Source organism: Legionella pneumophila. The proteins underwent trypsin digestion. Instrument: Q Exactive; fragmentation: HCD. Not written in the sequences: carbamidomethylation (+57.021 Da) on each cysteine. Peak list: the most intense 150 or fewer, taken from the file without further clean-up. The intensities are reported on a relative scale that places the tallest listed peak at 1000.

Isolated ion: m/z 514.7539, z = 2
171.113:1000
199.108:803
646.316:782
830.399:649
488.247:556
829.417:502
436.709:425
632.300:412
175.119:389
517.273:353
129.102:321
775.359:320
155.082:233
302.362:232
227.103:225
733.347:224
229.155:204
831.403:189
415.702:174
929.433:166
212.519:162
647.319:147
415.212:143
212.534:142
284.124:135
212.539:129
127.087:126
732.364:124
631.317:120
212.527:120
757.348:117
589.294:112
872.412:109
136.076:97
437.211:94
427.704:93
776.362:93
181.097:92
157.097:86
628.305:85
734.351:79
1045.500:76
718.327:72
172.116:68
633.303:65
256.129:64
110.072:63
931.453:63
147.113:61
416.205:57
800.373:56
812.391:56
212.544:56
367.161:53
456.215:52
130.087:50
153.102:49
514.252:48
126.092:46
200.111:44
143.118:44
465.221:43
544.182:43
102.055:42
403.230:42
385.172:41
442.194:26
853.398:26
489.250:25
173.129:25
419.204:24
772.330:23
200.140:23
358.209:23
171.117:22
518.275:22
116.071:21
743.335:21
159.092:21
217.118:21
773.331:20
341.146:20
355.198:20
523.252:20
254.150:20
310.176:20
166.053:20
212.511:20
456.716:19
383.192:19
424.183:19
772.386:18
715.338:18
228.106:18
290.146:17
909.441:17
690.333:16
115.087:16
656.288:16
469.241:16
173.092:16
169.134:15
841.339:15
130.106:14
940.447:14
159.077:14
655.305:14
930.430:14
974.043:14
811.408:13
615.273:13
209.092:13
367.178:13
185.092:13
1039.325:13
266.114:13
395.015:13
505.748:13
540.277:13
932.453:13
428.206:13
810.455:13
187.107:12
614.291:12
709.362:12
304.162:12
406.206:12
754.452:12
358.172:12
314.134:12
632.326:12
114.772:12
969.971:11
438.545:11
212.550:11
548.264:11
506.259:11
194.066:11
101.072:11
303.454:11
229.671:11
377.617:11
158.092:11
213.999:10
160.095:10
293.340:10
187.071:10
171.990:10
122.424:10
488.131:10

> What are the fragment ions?
mz,ion
175.12,y1+ +R
304.16,y2+ +E
488.25,y4+ +PS
589.29,y5+ +T
646.32,y6+ +G
775.36,y7+ +E
872.41,y8+ +P
436.71,y8++
929.43,y9+ +G
465.22,y9++
157.10,b2+ +VG
254.15,b3+ +P
383.19,b4+ +E
158.09,y1-NH3+
628.31,y6-H2O+
757.35,y7-H2O+
427.70,y8-H2O++
456.22,y9-H2O++
523.25,b6-H2O+
129.10,a2+
355.20,a4+
505.75,precursor-H2O++
256.13,internal GTP
266.11,internal GPE-H2O
284.12,internal GPE
314.13,internal PSE
341.15,internal GPEG
385.17,internal PEGT
102.06,immonium E
130.11,a2+ isotope
428.21,y8-H2O++ isotope
437.21,y8++ isotope
456.72,y9-H2O++ isotope
489.25,y4+ isotope
647.32,y6+ isotope
776.36,y7+ isotope
930.43,y9+ isotope

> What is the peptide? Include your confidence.
VGPEGTPSER - 0.99